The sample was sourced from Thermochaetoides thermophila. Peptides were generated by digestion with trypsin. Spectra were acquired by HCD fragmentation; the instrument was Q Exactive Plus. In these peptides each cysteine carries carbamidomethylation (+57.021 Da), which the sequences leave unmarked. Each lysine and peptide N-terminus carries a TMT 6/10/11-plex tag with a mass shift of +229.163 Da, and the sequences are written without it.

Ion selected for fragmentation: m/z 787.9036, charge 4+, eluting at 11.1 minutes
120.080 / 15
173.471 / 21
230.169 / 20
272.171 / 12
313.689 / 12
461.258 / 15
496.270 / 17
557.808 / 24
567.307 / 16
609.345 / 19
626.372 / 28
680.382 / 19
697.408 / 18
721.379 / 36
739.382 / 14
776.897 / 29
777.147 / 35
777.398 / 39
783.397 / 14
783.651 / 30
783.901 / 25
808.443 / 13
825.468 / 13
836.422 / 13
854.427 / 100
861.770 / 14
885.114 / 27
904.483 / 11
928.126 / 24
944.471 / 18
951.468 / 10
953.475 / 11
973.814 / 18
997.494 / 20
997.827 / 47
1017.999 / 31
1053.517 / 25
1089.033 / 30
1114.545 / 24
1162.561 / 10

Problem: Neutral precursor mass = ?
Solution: 3147.585 Da, found by subtracting 1.00728 from the m/z and multiplying the difference by 4.

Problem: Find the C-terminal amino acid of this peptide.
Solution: It is arginine (R).

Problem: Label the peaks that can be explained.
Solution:
272.171  y2 +PR
626.372  y5 +PTR
313.689  y5²⁺
697.408  y6 +A
825.468  y7 +Q
557.808  y10²⁺ +AAF
721.379  y13²⁺ +PTE
836.422  y15²⁺ +TE
951.468  y17²⁺ +TE
1114.545  y20²⁺ +PTQ
885.114  y24³⁺
928.126  y25³⁺ +E
496.270  b2 +HE
567.307  b3 +A
461.258  b6²⁺ +PTR
739.382  b11²⁺
854.427  b13²⁺ +TE
953.475  b15²⁺ +PT
1017.999  b16²⁺ +E
1053.517  b17²⁺ +A
1089.033  b18²⁺ +A
1162.561  b19²⁺ +F
609.345  y5-NH3
680.382  y6-NH3
808.443  y7-NH3
776.897  y14-H2O²⁺
904.483  b6-NH3
944.471  b15-H2O²⁺
783.397  precursor-H2O⁴⁺
783.651  precursor-NH3⁴⁺
120.080  immonium F
230.169  intact tag
777.398  y14-H2O²⁺ 13C
783.901  precursor-NH3⁴⁺ 13C

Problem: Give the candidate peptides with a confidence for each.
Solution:
1. HEAPTRPTQTETEPTEAAFQAPTRPR 0.99

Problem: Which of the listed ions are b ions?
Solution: b2, b3, b6, b11, b13, b15, b16, b17, b18 and b19.